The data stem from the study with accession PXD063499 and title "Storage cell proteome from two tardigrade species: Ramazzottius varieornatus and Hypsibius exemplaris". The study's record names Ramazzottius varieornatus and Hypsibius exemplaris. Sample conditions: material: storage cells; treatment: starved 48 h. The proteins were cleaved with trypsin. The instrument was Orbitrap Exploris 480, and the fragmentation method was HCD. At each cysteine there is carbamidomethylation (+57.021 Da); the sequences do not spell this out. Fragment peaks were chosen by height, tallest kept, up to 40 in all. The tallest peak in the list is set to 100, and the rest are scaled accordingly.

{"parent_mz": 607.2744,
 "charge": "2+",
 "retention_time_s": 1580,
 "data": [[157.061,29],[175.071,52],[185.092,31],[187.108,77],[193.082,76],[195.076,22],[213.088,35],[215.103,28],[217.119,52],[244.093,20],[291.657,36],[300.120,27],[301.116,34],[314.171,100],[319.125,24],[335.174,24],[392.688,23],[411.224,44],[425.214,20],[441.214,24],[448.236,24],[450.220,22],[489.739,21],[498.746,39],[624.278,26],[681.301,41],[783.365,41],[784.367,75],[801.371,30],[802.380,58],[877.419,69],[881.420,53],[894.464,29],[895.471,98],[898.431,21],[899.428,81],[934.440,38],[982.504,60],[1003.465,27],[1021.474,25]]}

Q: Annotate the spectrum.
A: y2 = 193.082; b2 = 215.103; b6 = 624.278; b7 = 681.301; b9 = 877.419; b10 = 934.440; b11 = 1021.474; y2-H2O = 175.071; y4-H2O = 319.125; b11-H2O = 1003.465; a2 = 187.108

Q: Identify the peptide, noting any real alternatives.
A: {"DVANHSGPVGSSS": "almost certain, 99%"}

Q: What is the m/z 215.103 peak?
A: The annotation at m/z 215.103 is b2, which stands for the first 2 residues (DV), charge 1+.

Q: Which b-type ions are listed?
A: b2, b6, b7, b9, b10 and b11.

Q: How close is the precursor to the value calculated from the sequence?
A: The mass error is -2.3 ppm, as the calculated m/z is 607.2758.